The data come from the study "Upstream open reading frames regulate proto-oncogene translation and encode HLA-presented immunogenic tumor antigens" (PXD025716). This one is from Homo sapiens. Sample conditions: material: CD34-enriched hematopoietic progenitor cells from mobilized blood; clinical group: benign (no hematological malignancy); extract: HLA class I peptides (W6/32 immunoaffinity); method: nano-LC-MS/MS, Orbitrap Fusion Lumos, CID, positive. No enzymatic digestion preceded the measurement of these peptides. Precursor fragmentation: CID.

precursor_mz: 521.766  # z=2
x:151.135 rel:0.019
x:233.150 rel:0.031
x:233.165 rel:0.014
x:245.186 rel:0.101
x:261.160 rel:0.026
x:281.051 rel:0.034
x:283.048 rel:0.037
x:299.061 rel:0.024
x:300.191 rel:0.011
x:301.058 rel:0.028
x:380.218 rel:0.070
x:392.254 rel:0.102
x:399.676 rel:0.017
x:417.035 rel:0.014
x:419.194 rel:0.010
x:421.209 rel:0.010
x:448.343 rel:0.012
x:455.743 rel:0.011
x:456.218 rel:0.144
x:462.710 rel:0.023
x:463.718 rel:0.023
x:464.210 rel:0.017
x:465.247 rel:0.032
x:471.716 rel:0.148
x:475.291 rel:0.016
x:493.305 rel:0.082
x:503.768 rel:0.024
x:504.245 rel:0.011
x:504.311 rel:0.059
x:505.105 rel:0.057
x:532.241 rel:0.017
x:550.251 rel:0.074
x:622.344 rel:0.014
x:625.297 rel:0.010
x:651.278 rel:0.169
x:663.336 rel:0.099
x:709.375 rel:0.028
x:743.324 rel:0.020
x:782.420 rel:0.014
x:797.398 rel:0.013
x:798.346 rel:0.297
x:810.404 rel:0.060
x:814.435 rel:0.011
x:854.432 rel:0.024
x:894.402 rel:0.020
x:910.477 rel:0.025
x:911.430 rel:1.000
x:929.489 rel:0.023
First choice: YPENFFLL
Match probability: 95%
Could also be: SWFETFII 5%
The fragments do not clearly separate these candidates.
Mods: none
Precursor neutral mass: 1041.517 Da
Peak assignments (top candidate): 233.165 = FL-CO internal, 245.186 = y(2), 261.160 = FL internal, 392.254 = y(3), 651.278 = b(5), 798.346 = b(6), 894.402 = b(7)-NH3, 911.430 = b(7)